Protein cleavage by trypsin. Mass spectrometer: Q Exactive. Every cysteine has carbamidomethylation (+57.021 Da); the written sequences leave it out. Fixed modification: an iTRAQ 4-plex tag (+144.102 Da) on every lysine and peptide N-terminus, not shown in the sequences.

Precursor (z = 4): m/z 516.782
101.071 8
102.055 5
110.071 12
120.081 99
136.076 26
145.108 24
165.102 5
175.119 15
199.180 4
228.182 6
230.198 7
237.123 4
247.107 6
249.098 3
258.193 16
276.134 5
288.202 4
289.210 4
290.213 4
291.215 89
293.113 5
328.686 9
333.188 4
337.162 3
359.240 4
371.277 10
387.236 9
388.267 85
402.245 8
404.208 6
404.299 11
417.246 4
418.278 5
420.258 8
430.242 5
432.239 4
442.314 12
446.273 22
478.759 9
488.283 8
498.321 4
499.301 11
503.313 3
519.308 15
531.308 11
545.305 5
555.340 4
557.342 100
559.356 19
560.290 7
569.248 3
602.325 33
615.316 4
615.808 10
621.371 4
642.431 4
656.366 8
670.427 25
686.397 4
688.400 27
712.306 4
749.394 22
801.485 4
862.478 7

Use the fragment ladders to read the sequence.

The precursor sits at m/z 516.782 with charge 4+, so the neutral mass is 2063.099 Da.

With water plus a proton (19.018) as the starting point, the y ladder from the C-terminus reads:
y1 291.215: +272.197 = K(+144.10)
y2 388.267: +97.052 = P
y3 519.308: +131.041 = M
y4 656.366: +137.058 = H
From the last y ion up to MH+: 1407.74 = an unresolved gap

b fragments, read from the N-terminus, starting with one proton (1.007):
b1 258.193: +257.186 = L/I with the terminal +144.10
b2 371.277: +113.084 = L/I
b3 442.314: +71.037 = A
b4 557.342: +115.028 = D
b5 670.427: +113.085 = L/I

b 670.427 plus y 656.366 differs from the neutral mass plus two protons by 738.32 = an unresolved gap

These steps get as far as LLADL{738.32}HMPK, leaving the gaps open. I and L are not distinguished.

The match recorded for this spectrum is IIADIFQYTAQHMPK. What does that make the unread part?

Gap 738.32 -> FQYTAQ (738.334)
The peptide's calculated mass is 2063.112 Da.

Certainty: very strong, 99%
Annotation: 557.342 b4, 120.081 Imm-F, 291.215 y1, 388.267 y2, 136.076 Imm-Y, 670.427 b5, 145.108 whole tag, 258.193 b1, 519.308 y3, 442.314 b3, 110.071 Imm-H, 615.808 y9-NH3++, 371.277 b2, 478.759 y7++, 328.686 y4++, 656.366 y4, 101.071 Imm-Q, 230.198 a1, 560.290 y8++, 276.134 int FQ, 615.316 y9-H2O++, 642.431 a5, 337.162 int AQH